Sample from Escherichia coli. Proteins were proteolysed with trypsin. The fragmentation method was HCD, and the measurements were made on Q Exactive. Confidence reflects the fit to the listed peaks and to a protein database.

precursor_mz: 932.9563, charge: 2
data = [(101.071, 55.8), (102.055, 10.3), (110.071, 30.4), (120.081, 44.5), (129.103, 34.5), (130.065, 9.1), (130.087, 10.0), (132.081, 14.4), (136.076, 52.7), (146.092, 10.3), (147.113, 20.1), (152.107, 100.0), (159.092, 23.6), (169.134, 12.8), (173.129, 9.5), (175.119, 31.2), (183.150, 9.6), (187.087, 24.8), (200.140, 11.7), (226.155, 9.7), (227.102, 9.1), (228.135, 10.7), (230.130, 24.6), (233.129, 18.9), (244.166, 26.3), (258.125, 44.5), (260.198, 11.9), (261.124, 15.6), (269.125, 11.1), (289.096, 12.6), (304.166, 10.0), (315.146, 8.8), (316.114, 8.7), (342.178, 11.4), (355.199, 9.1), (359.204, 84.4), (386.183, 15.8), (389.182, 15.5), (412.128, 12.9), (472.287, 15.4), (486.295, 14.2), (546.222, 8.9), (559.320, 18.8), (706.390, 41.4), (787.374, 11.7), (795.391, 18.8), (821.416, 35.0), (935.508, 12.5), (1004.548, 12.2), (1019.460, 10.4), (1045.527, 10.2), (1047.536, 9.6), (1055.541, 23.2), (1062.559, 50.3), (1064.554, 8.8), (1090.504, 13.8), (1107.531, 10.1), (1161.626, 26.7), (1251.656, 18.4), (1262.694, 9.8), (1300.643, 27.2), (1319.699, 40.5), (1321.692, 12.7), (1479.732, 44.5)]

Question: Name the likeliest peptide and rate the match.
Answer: AWQC[Carbamidomethyl]GTVQLDFSLPSR, 99%

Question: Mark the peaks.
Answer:
y3	359.204
immonium Q	101.071
y9	1062.559
b2	258.125
y13	1479.732
immonium F	120.081
y6	706.390
y12	1319.699
y7	821.416
y1	175.119
y10	1161.626
a2	230.130
immonium W	159.092
y14-H2O++	795.391
y5	559.320
b3	386.183
y4	472.287
int QC[Carbamidomethyl]	289.096
int VQ-CO	200.140
y3-NH3	342.178
int VQ	228.135
y9-NH3	1045.527
int WQ	315.146

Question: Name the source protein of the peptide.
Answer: Threonine--tRNA ligase (thrS, Q8XE27), residues 477 to 492.

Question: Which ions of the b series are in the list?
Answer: b2 and b3.

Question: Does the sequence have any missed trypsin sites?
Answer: None present.

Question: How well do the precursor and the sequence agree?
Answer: The theoretical m/z is 932.9542, which gives an error of +2.3 ppm.